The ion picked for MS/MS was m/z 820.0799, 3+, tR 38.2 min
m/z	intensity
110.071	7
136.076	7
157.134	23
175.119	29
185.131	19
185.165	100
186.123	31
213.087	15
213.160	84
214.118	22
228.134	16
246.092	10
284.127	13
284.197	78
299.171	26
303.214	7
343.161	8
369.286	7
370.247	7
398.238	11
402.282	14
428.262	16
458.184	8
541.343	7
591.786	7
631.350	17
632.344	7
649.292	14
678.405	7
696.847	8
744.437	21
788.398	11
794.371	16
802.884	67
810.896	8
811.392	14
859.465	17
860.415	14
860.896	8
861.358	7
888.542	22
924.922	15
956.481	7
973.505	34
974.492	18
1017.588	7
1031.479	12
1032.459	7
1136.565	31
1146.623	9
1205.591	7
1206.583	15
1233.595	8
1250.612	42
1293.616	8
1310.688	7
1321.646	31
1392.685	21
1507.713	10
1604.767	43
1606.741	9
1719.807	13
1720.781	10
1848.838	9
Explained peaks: {"y1+ +R": 175.12, "y2+ +K": 303.21, "y3+ +V": 402.28, "y5+ +ND": 631.35, "y6+ +I": 744.44, "y7+ +D": 859.47, "y8+ +N": 973.51, "y9+ +Y": 1136.57, "y10+ +N": 1250.61, "y11+ +A": 1321.65, "y12+ +A": 1392.69, "y12++": 696.85, "y13+ +D": 1507.71, "y14+ +P": 1604.77, "y14++": 802.88, "y15+ +D": 1719.81, "y16+ +E": 1848.84, "y16++": 924.92, "y18++ +NV": 1031.48, "b2+ +VI": 213.16, "b3+ +A": 284.20, "y8-NH3+": 956.48, "y10-NH3+": 1233.60, "y14-NH3++": 794.37, "a2+": 185.17, "internal-NV-CO": 186.12, "internal-DP": 213.09, "internal-NV": 214.12, "internal-IN": 228.13, "internal-PDA": 284.13, "internal-AIN": 299.17, "internal-NVE": 343.16, "internal-AINV": 398.24, "immonium Y": 136.08}
Top hit: VIAINVEDPDAANYNDINDVKR
Match confidence: 99%
Chemical formula: C105H168N30O38 | Calculated monoisotopic mass: 2457.2136 Da | Share of listed intensity explained: 73% | Cleavages seen: 18 of 21 | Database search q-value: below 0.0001

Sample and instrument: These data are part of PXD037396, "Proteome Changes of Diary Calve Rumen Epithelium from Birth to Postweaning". The sample material stems from Bos taurus. Experimental condition: strain: Holstein; material: rumen epithelium. Enzyme: trypsin. Measured on Q Exactive HF (HCD).